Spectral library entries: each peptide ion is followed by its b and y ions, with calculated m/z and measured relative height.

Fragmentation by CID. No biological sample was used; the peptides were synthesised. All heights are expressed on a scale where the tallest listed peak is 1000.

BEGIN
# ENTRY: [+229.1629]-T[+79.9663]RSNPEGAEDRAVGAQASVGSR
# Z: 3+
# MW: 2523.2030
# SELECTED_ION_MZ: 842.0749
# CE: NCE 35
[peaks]
319.17=10 "y3"
411.18=40 "b1"
416.72=40 "y9^2"
418.24=20 "y4"
433.21=10 "b5^2"
497.73=10 "b6^2"
501.77=10 "y11^2"
505.27=30 "y5"
567.29=20 "b2"
576.31=40 "y6"
579.82=1000 "y12^2"
626.28=20 "b9^2"
637.33=500 "y13^2"
654.32=40 "b3"
683.80=20 "b10^2"
701.86=50 "y14^2"
704.37=50 "y7"
737.37=40 "y15^2"
761.85=40 "b11^2"
765.88=900 "y16^2"
768.36=100 "b4"
775.41=80 "y8"
797.36=100 "b12^2"
830.41=110 "y17^2"
832.43=130 "y9"
875.41=20 "b14^2"
878.93=190 "y18^2"
910.93=20 "b15^2"
931.50=110 "y10"
935.95=120 "y19^2"
974.96=20 "b16^2"
979.47=260 "y20^2"
994.46=110 "b6"
1002.53=150 "y11"
1010.48=30 "b17^2"
1051.48=30 "b7"
1053.99=10 "b18^2"
1057.52=140 "y21^2"
1103.53=30 "b19^2"
1122.51=20 "b8"
1132.04=30 "b20^2"
1158.63=30 "y12"
1175.55=50 "b21^2"
1251.56=70 "b9"
1273.66=20 "y13"
1366.58=90 "b10"
END

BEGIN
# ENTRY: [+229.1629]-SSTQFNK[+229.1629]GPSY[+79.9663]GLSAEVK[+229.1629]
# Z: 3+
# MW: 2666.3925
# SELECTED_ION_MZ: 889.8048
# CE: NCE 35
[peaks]
317.20=130 "b1"
376.28=710 "y1"
404.23=100 "b2"
475.34=590 "y2"
505.28=140 "b3"
588.30=40 "y8^2"
604.39=400 "y3"
626.36=770 "b7^2"
631.82=40 "y9^2"
633.34=370 "b4"
654.87=630 "b8^2"
675.42=440 "y4"
680.34=130 "y10^2"
703.40=90 "b9^2"
708.85=100 "y11^2"
746.91=240 "b10^2"
762.46=760 "y5"
780.41=310 "b5"
868.43=400 "b11^2"
875.54=250 "y6"
894.45=210 "b6"
896.94=110 "b12^2"
932.56=620 "y7"
944.50=500 "y13^2"
953.48=660 "b13^2"
997.00=90 "b14^2"
1018.04=200 "y14^2"
1032.51=90 "b15^2"
1082.07=20 "y15^2"
1097.04=1000 "b16^2"
1132.59=310 "y16^2"
1146.57=560 "b17^2"
1175.59=270 "y8"
1176.11=220 "y17^2"
1251.71=180 "b7"
1262.62=120 "y9"
1308.73=130 "b8"
1359.68=330 "y10"
1416.70=360 "y11"
1492.82=10 "b10"
END

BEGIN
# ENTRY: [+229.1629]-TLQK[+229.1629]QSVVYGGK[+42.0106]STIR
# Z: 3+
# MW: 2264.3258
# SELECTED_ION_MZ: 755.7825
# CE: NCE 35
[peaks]
288.20=10 "y2"
331.22=60 "b1"
389.25=20 "y3"
444.30=70 "b2"
465.31=130 "b4^2"
476.28=30 "y4"
529.34=320 "b5^2"
561.32=20 "y10^2"
572.36=560 "b3"
604.84=30 "y11^2"
622.39=950 "b7^2"
646.39=40 "y5"
671.93=1000 "b8^2"
703.41=140 "y6"
760.43=150 "y7"
781.97=160 "b10^2"
810.48=70 "b11^2"
847.49=170 "y13^2"
895.53=200 "b12^2"
911.52=160 "y14^2"
923.49=590 "y8"
929.62=100 "b4"
939.05=130 "b13^2"
968.06=360 "y15^2"
989.57=70 "b14^2"
1022.56=510 "y9"
1046.11=220 "b15^2"
1057.68=130 "b5"
1121.63=130 "y10"
1208.66=140 "y11"
1243.78=20 "b7"
1336.72=60 "y12"
1342.85=30 "b8"
END

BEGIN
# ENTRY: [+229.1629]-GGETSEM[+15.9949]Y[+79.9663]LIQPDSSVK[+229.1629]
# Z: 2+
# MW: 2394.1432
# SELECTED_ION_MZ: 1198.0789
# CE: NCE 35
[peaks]
376.28=100 "y1"
473.26=50 "b3"
475.34=40 "y2"
562.38=40 "y3"
574.30=50 "b4"
649.41=530 "y4"
661.34=40 "b5"
764.44=40 "y5"
790.38=120 "b6"
861.49=1000 "y6"
937.41=40 "b7"
989.55=260 "y7"
1102.63=120 "y8"
1180.44=100 "b8"
1215.71=70 "y9"
1293.53=90 "b9"
1406.61=280 "b10"
1458.74=30 "y10"
1534.67=550 "b11"
1605.78=30 "y11"
1746.75=170 "b13"
1821.85=20 "y13"
1922.90=20 "y14"
END

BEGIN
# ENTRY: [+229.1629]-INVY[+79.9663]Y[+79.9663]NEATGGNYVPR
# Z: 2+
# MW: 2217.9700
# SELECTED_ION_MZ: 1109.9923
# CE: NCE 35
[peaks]
343.25=250 "b1"
371.24=270 "y3"
432.22=20 "y8^2"
457.30=410 "b2"
532.26=40 "y10^2"
534.30=260 "y4"
556.37=320 "b3"
589.28=20 "y11^2"
648.35=180 "y5"
705.37=400 "y6"
710.80=20 "y12^2"
762.39=950 "y7"
799.40=250 "b4"
832.31=110 "y13^2"
863.44=1000 "y8"
881.85=60 "y14^2"
934.47=950 "y9"
938.87=130 "y15^2"
1042.42=380 "b5"
1063.52=530 "y10"
1156.47=340 "b6"
1177.56=220 "y11"
1285.51=600 "b7"
1356.55=690 "b8"
1420.59=140 "y12"
1457.60=120 "b9"
1514.62=90 "b10"
1571.64=140 "b11"
1663.62=150 "y13"
1685.68=140 "b12"
1762.69=190 "y14"
1848.74=430 "b13"
1876.73=360 "y15"
1947.81=890 "b14"
END